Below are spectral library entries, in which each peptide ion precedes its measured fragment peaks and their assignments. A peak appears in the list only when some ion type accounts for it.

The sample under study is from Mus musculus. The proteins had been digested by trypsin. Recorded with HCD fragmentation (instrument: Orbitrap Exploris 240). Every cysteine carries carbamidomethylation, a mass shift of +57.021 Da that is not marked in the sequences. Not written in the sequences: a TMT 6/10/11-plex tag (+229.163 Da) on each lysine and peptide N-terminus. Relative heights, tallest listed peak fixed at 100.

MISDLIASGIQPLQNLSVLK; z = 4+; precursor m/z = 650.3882
183.15 11 int(PL-CO)
211.14 8 int(PL)
230.17 14 intact tag
242.15 6 int(IQ)
243.11 6 int(QN)
339.20 18 int(IQP)
356.19 5 int(LQN)
361.21 6 b1
376.27 44 y1
453.25 11 int(PLQN)
474.29 5 b2
489.36 71 y2
566.33 7 int(PLQNL)
588.43 26 y3
675.46 60 y4
676.35 95 b4
788.54 10 y5
789.44 100 b5
902.52 22 b6
902.59 14 y6
973.56 10 b7
1030.65 5 y7
1060.59 5 b8
1099.60 6 b9-H2O
1117.61 9 b9
1230.70 4 b10
1231.70 4 b10 isotope
1240.78 10 y9
1358.75 4 b11
Confidence: confident, 99%

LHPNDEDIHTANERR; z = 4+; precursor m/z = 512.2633
110.07 100 immonium H
112.09 9 immonium R-NH3
166.11 12 y2 2+
175.12 40 y1
212.10 13 int(PN)
230.17 38 intact tag
240.66 8 b2 2+
315.26 26 a1
327.13 8 int(PND)
331.22 7 y2
343.25 78 b1
373.70 7 y6 2+
442.23 14 y7 2+
452.32 35 a2
480.31 80 b2
498.77 33 y8 2+
517.24 9 b7-NH3 2+
525.76 17 b7 2+
556.28 10 y9 2+
571.20 8 int(PNDED)
611.80 8 y10-H2O 2+
612.30 9 y10-H2O 2+ isotope
620.80 17 y10 2+
678.32 18 y11 2+
726.83 22 y12-NH3 2+
729.36 17 y6-NH3
735.34 29 y12 2+
746.39 8 y6
866.42 7 y7-NH3
Confidence: confident, 99%